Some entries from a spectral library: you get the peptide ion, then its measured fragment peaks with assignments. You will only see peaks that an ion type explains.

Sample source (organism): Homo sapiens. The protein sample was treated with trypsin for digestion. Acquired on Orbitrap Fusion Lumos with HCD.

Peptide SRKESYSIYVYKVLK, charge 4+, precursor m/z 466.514
173.128 462 int(SI-28)
201.123 119 int(SI)
223.108 320 int(SY-28)
227.114 162 b2-17
235.144 210 int(YV-28)
251.102 95 int(SY)
251.143 105 b4^2
260.197 360 y2
263.140 116 int(YV)
292.166 371 int(YK)
294.658 115 b5^2
325.717 154 y5^2
341.256 112 y3-18
359.267 410 y3
372.237 139 b3
391.236 261 int(VYK)
410.702 148 b7-18^2
419.706 106 b7^2
456.782 153 y7^2
462.014 122 prec-18^4
476.250 370 b8^2
487.362 457 y4
490.304 139 int(VYKV)
504.320 177 int(YKVL)
535.284 214 b13^3
548.776 202 b9-18^2
556.839 150 y9^2
557.782 225 b9^2
588.313 117 b5
607.321 125 b10^2
650.425 999 y5
749.493 390 y6
751.377 178 b6
820.397 242 b7-18
838.406 294 b7
912.556 405 y7
951.492 270 b8
1114.550 190 b9
1213.624 124 b10
Confidence: 0.99

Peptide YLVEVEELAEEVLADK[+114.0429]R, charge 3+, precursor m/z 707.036
185.131 231 int(LA)
229.118 312 int(VE)
249.160 700 a2
259.092 216 int(EE)
277.154 398 b2
417.255 486 y2
532.286 243 y3
603.321 999 y4
716.408 723 y5
815.482 309 y6
944.523 412 y7
1073.571 374 y8
1144.593 706 y9
Confidence: 0.99